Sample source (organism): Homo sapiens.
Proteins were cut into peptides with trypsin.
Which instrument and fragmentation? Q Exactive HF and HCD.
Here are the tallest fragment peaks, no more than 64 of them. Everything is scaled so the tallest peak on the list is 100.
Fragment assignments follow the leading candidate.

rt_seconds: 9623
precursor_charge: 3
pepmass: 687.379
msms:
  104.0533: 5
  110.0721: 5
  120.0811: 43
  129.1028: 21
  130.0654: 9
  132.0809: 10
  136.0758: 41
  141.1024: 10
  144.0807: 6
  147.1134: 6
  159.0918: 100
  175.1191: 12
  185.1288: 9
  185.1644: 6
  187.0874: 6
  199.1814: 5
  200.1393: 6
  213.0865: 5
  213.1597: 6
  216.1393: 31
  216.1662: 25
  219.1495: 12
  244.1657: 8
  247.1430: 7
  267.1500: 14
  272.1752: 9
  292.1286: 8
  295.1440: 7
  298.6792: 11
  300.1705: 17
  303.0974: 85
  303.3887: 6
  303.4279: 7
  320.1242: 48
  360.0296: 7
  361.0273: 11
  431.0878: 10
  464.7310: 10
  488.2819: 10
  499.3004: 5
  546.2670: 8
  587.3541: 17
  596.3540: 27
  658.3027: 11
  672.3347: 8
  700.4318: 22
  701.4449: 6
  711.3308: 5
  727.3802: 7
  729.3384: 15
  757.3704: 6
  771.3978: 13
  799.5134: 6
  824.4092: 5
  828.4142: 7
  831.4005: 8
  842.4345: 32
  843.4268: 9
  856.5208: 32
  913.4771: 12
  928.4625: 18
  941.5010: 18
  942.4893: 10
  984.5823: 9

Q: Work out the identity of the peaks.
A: 136.08 is imm Y; 842.43 is b8; 856.52 is y8; 700.43 is y6; 587.35 is y5; 771.40 is b7; 913.48 is b9; 175.12 is y1; 488.28 is y4; 984.58 is y9; 672.33 is b6; 799.51 is y7; 104.05 is imm M

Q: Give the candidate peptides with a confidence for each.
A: SVKPEMVAAYQGVLVELAR (0.99)

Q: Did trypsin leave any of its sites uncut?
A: Count: 0.

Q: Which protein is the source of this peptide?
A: Neurochondrin (NCDN, Q9UBB6), residues 678 to 696.

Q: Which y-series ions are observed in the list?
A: y1, y4, y5, y6, y7, y8 and y9.